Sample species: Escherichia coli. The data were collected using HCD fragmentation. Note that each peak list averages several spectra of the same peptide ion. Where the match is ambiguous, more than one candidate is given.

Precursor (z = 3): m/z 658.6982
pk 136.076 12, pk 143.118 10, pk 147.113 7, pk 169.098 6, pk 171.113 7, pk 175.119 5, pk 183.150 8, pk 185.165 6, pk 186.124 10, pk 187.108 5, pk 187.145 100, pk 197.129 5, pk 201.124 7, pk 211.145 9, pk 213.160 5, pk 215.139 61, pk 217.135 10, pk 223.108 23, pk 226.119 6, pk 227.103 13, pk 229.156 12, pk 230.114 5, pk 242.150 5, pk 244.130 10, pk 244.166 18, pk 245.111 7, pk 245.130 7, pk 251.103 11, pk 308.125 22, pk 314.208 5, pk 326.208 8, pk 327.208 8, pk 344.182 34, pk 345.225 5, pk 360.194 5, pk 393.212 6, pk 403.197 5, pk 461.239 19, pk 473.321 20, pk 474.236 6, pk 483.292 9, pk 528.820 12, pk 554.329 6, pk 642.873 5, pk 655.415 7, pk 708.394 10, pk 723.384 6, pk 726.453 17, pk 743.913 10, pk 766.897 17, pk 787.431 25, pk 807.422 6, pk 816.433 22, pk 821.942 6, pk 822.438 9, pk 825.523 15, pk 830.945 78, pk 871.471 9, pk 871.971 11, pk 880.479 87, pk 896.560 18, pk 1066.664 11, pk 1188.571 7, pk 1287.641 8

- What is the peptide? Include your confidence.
    TLVSSAMIDRVVNDLGRK, probability 99%

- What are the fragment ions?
  143.12 = int(LG-CO), 147.11 = y1, 169.10 = int(VS-H2O), 171.11 = int(LG), 185.17 = int(LV-CO), 187.11 = int(VS), 187.15 = a2, 197.13 = b2-H2O, 213.16 = int(LV), 215.14 = b2, 217.14 = int(MI-CO), 245.13 = int(MI), 314.21 = b3, 403.20 = int(SAMI), 473.32 = y4, 528.82 = y9++, 642.87 = y11++, 708.39 = y12++, 743.91 = y13++, 787.43 = y14++, 821.94 = y15-H2O++, 822.44 = y15-NH3++, 830.95 = y15++, 871.47 = y16-H2O++, 871.97 = y16-NH3++, 880.48 = y16++